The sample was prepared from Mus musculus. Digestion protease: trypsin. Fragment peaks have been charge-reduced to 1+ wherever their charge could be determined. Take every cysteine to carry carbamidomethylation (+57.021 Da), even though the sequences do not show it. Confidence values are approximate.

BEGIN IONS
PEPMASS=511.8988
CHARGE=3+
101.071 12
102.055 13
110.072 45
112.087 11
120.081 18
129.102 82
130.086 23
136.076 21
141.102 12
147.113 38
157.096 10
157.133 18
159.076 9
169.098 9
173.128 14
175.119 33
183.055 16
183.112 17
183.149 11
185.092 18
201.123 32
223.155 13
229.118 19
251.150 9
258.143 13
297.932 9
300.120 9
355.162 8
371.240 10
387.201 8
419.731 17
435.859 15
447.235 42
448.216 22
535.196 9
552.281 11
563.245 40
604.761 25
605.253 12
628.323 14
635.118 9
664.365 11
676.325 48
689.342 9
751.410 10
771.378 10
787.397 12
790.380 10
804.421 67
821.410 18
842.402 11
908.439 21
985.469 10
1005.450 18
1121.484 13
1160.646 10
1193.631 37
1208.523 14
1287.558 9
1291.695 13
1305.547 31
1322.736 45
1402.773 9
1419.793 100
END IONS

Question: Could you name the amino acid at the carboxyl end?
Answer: Residue: lysine (K).

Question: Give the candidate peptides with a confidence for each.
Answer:
  IDPSDSETHYNQK: 99%

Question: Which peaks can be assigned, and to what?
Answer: Q immonium 101.071; E immonium 102.055; H immonium 110.072; y1-H2O+ 129.102; y1-NH3+ 130.086; Y immonium 136.076; y1+ 147.113; a2+ 201.123; b2+ 229.118; y2-NH3+ 258.143; DPS internal 300.120; y11+++ 435.859; y4+ 552.281; y10++ 604.761; y5+ 689.342; y6+ 790.380; y9+ 1121.484; y10+ 1208.523; y11-H2O+ 1287.558; y11+ 1305.547